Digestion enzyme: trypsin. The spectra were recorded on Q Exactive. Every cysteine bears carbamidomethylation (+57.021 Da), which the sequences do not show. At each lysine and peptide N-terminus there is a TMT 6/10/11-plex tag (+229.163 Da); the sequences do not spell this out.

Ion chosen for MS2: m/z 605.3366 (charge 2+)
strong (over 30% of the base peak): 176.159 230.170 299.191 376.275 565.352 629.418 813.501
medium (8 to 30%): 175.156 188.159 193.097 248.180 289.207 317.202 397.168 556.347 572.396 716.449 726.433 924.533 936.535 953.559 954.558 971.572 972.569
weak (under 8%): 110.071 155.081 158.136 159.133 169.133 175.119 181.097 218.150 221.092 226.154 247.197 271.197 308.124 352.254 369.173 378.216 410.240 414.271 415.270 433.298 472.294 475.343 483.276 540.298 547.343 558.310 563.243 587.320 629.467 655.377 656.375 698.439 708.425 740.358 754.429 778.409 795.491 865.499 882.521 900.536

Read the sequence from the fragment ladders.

For the precursor at m/z 605.3366 in charge state 2+, the neutral mass is 1208.659 Da.

y series | from C-terminus | start H2O + H+ (19.018):
y1 376.275: +357.257 = K(+229.16)
y2 475.343: +99.068 = V
y3 572.396: +97.053 = P
y4 629.418: +57.022 = G
y5 716.449: +87.031 = S
y6 813.501: +97.052 = P
From the end of the y ladder to the whole peptide (MH+): 396.16 = S(+79.97) with the terminal +229.16

The assignment is S(+79.97)PSGPVK, and calculation gives its mass as 1208.657 Da.

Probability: 99%
Peak annotations:
376.275	y1 +K
475.343	y2 +V
572.396	y3 +P
629.418	y4 +G
716.449	y5 +S
813.501	y6 +P
397.168	b1 +S(+79.97)
698.439	y5-H2O
795.491	y6-H2O
483.276	b3-H3PO4
563.243	b3-H2O
540.298	b4-H3PO4
369.173	a1
556.347	precursor-H3PO4++
230.170	intact tag